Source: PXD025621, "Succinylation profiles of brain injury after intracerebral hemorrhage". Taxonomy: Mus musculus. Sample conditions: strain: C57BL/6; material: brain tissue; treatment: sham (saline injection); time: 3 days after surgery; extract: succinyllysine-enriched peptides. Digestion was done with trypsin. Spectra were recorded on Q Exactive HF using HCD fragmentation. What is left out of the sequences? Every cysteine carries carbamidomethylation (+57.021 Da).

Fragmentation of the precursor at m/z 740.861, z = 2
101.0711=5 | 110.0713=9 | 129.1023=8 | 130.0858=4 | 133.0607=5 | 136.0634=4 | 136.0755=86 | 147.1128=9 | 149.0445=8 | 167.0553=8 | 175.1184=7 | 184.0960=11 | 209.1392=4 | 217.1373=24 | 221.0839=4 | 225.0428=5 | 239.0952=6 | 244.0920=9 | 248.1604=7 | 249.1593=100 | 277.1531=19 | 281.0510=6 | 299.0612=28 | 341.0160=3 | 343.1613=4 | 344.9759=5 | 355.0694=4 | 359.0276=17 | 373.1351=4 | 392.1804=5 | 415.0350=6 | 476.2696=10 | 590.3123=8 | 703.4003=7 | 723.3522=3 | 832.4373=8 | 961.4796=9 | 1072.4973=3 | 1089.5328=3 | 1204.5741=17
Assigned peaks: y1 147.1128, y2 248.1604, y3 476.2696, y4 590.3123, y5 703.4003, y6 832.4373, y7 961.4796, y8 1089.5328, y9 1204.5741, b2 277.1531, b3 392.1804, y1-H2O 129.1023, y1-NH3 130.0858, a2 249.1593, int(DQ) 244.0920, int(NK(succ)) 343.1613, int(DQE) 373.1351, imm. Q 101.0711, imm. Y 136.0755
Best match: YIDQEELNK(succ)TK
Match probability: 90%
Could also be: none in contention
Mods: succinylation on K9
Elemental formula: C64H101N15O25
Share of listed intensity explained: 66%
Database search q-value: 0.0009
Measured neutral mass: 1479.707 Da